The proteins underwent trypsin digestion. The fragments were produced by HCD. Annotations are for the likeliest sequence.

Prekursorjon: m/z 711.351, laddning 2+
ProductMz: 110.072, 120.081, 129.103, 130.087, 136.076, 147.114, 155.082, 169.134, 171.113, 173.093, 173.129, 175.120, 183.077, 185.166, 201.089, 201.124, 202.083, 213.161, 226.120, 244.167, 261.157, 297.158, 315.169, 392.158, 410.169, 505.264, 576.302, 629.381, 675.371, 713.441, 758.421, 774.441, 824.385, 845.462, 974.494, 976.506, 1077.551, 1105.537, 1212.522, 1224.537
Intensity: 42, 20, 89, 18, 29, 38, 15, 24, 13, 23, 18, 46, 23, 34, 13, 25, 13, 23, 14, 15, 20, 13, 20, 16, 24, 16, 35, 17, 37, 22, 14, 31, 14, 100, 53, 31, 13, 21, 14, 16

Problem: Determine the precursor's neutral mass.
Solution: Computed: 1420.687 Da. Method: (m/z − 1.00728) × 2.

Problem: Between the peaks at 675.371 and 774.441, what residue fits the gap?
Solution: They sit 99.070 apart, and that matches valine (V) (residue mass 99.068).

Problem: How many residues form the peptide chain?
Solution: The peptide has 14 residues.

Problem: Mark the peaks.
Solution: y1-H2O at 129.103, y1-NH3 at 130.087, y1 at 147.114, a2 at 173.093, b2-H2O at 183.077, b2 at 201.089, y4 at 505.264, y5 at 576.302, y6 at 675.371, y7 at 774.441

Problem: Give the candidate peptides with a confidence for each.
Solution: {"EAGSTMAVVAEQTK": 0.99}

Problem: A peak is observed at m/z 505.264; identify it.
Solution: m/z: 505.264 | Ion: y4 | Description: the last 4 residues (EQTK), charge 1+

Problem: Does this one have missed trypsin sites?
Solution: Count: 0.

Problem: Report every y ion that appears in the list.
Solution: y1, y4, y5, y6 and y7.

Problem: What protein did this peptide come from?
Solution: Triosephosphate isomerase, cytosolic (tpis, Q9FS79), residues 136 to 149; number of other genes with the same peptide: 2.